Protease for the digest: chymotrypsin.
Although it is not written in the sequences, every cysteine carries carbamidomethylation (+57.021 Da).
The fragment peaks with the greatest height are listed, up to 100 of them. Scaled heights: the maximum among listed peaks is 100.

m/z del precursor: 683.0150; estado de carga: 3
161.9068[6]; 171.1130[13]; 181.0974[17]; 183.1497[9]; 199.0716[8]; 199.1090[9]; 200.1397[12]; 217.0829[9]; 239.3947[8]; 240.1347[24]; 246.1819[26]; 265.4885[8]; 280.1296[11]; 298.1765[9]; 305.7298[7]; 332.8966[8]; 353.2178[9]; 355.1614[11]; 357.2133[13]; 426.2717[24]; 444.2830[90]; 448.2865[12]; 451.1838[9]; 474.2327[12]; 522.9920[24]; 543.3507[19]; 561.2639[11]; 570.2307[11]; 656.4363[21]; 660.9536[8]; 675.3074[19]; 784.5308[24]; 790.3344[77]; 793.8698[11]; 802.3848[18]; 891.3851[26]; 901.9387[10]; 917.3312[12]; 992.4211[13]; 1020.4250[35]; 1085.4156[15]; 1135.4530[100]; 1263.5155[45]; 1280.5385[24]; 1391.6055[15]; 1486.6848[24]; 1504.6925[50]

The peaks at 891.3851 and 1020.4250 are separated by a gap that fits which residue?
That is a gap of 129.0399, so it matches glutamate (E) (residue mass 129.0426).

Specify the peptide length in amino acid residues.
Residues: 18.

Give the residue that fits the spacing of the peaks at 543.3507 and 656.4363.
The step is 113.0856; leucine or isoleucine (L/I) has residue mass 113.0841 and matches it.

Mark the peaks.
246.1819 [y2], 444.2830 [y4], 543.3507 [y5], 656.4363 [y6], 784.5308 [y7], 474.2327 [b4], 561.2639 [b5], 675.3074 [b6], 790.3344 [b7], 891.3851 [b8], 1020.4250 [b9], 1135.4530 [b10], 1263.5155 [b11], 1391.6055 [b12], 1504.6925 [b13], 802.3848 [b14^2+], 426.2717 [y4-H2O], 448.2865 [y8-NH3^2+], 1486.6848 [b13-H2O], 793.8698 [b14-NH3^2+], 171.1130 [internal PT-CO], 181.0974 [internal PT-H2O], 199.0716 [internal DT-H2O], 199.1090 [internal PT], 217.0829 [internal DT], 298.1765 [internal VPT]

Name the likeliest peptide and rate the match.
1. TRDTSNDTEDQKLVPTVK - almost certain, 99%

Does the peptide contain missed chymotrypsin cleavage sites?
1 left uncut: after L13.

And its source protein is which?
Ufm1-specific protease (odr-8, Q94218), residues 234 to 251.

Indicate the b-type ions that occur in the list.
b4, b5, b6, b7, b8, b9, b10, b11, b12, b13 and b14.